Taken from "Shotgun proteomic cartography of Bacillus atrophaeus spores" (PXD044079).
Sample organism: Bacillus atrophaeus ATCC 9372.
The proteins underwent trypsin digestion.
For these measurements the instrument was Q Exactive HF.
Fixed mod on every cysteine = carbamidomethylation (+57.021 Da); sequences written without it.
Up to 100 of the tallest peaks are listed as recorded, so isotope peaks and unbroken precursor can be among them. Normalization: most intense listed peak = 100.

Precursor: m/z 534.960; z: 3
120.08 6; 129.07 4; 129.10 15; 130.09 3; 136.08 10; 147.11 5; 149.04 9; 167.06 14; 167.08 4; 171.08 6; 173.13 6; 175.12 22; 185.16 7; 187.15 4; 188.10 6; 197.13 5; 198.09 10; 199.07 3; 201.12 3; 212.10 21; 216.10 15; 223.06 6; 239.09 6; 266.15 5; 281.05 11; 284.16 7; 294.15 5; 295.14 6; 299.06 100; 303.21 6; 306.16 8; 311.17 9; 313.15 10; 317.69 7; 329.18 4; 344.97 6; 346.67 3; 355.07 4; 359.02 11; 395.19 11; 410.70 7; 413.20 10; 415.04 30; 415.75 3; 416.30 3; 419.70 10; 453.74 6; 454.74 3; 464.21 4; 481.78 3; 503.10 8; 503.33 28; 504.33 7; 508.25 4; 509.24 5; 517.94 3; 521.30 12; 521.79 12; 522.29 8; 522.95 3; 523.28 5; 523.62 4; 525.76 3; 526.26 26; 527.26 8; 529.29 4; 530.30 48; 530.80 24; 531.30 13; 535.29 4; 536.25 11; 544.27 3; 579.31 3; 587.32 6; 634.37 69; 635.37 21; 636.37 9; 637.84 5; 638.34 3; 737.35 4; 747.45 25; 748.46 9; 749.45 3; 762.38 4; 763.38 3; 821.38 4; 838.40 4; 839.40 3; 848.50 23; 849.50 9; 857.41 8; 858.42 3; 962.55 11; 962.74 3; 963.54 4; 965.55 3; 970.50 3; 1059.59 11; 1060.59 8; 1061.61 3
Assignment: QSITNPNTIMSIKR
Confidence in the match: high, 99%
Mods: none | Elemental formula: C67H119N21O22S | Intensity explained: 55% | Cleavages seen: 12 of 13 | Protein match: Chaperone protein DnaK (dnaK, A0ABN3ZBE7) | Location: 56-69 | Protein's organism: Bacillus atrophaeus | Precursor neutral mass: 1601.858 Da | Order taken from the database: Q1-S2
Fragment matches: 634.37 = y5; 530.30 = y9++; 503.33 = y4; 526.26 = b5-H2O; 747.45 = y6; 530.80 = y9++ iso1; 848.50 = y7; 175.12 = y1; 635.37 = y5 iso1; 212.10 = int NP; 216.10 = b2; 531.30 = y9++ iso2; 521.79 = y9-NH3++; 521.30 = y9-H2O++; 962.55 = y8; 1059.59 = y9; 198.09 = b2-H2O; 413.20 = b4-NH3; 313.15 = int TNP; 849.50 = y7 iso1; 748.46 = y6 iso1; 311.17 = b3-H2O; 1060.59 = y9 iso1; 504.33 = y4 iso1; 317.69 = y5++; 295.14 = int TNP-H2O; 587.32 = y10++; 188.10 = a2; 173.13 = int SI-CO; 303.21 = y2; 637.84 = y11++; 838.40 = b8-H2O; 737.35 = b7-H2O; 529.29 = p-NH3+++; 329.18 = b3; 415.75 = y7-H2O++; 638.34 = y11++ iso1; 416.30 = y3; 749.45 = y6 iso2; 481.78 = y8++; 199.07 = b2-NH3; 201.12 = int SI; 839.40 = b8-H2O iso1; 544.27 = b5